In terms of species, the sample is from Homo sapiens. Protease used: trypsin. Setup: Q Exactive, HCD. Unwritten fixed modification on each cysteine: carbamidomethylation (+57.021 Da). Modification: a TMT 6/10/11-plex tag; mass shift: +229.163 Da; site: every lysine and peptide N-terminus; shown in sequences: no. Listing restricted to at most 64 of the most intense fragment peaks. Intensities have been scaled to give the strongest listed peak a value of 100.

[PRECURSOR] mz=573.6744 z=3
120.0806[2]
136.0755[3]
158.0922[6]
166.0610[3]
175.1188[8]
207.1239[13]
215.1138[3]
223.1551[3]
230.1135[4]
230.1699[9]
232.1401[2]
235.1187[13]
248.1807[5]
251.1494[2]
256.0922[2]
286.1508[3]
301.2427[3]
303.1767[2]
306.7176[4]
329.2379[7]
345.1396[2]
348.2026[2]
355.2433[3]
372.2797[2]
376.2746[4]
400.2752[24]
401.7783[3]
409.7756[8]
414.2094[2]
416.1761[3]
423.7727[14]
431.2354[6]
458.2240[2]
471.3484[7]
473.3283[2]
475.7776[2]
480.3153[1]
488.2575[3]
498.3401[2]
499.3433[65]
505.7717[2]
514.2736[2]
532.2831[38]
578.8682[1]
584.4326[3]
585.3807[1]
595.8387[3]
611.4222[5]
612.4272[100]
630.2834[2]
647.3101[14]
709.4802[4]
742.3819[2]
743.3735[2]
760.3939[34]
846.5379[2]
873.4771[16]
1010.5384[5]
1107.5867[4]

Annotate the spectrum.
mz,ion
612.4272,b4
499.3433,b3
532.2831,y6
760.3939,y8
400.2752,b2
873.4771,y9
647.3101,y7
423.7727,b6++
235.1187,int. PH
207.1239,int. PH-CO
230.1699,intact tag
175.1188,y1
329.2379,b1
471.3484,a3
431.2354,y5
158.0922,y1-NH3
1010.5384,y10
1107.5867,y11
709.4802,b5
230.1135,int. TGA
286.1508,y3-NH3
223.1551,int. HI-CO
584.4326,a4
301.2427,a1
215.1138,y2-NH3
345.1396,int. DTGA
348.2026,int. LPH
251.1494,int. HI
372.2797,a2
514.2736,y6-H2O
303.1767,y3
742.3819,y8-H2O
743.3735,y8-NH3
846.5379,b6
630.2834,y7-NH3
232.1401,y2
414.2094,y5-NH3
505.7717,y10++
480.3153,b7++

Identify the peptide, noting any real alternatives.
VAVLPHILDTGAAGR (0.99)

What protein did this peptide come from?
Protein disulfide-isomerase A6 (PDIA6, Q15084), residues 299 to 313.

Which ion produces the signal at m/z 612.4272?
The identity of the m/z 612.4272 peak is b4: the first 4 residues (VAVL), charge 1+.

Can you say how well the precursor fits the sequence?
Against the calculated m/z of 573.6753, the error is -1.6 ppm.